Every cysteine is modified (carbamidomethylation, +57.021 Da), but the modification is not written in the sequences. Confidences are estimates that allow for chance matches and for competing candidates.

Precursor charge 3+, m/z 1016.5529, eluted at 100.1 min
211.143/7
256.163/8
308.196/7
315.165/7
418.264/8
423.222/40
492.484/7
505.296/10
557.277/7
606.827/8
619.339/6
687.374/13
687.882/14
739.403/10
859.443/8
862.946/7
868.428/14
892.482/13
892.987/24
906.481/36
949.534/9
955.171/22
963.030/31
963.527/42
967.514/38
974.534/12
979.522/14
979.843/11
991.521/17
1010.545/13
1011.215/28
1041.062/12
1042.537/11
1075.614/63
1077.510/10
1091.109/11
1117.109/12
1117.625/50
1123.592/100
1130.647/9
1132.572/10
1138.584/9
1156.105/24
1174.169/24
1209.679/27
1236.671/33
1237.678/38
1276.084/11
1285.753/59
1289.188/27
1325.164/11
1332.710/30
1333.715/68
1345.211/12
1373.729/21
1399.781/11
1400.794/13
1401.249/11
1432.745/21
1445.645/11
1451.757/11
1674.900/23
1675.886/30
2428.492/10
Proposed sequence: LAAQSCALSLVRQLYHLGVVEAYSGLTK
Chance of being right: 90%
Modified residues: only the fixed ones
Theoretical neutral mass: 3046.6274 Da
Mass error: +3.1 ppm
Matched intensity: 42%
Bond coverage: 14 of 27
Protein match: ATP-dependent RNA helicase A (DHX9, Q08211)
Species: Homo sapiens
Assigned peaks:
b3 256.16
y4 418.26
y5 505.30
y13(2+) 687.37
y7 739.40
y8 868.43
b16(2+) 906.48
y26(3+) 955.17
b17(2+) 963.03
b17(2+)+i 963.53
y9 967.51
b18(2+) 991.52
precursor-H2O(3+) 1010.55
b19(2+) 1041.06
y20(2+) 1117.11
y11 1123.59
y12 1236.67
y12+i 1237.68
y23(2+) 1289.19
y24(2+) 1332.71
y13 1373.73
b15 1674.90

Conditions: Sample source (organism): Homo sapiens. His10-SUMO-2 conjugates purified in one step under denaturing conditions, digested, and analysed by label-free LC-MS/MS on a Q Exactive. Sample details: strain: U2OS; treatment: hydroxyurea; time: 2 h; extract: His10-SUMO-2 conjugate purification (denaturing). The proteins had been digested by trypsin. Fragmentation technique: HCD.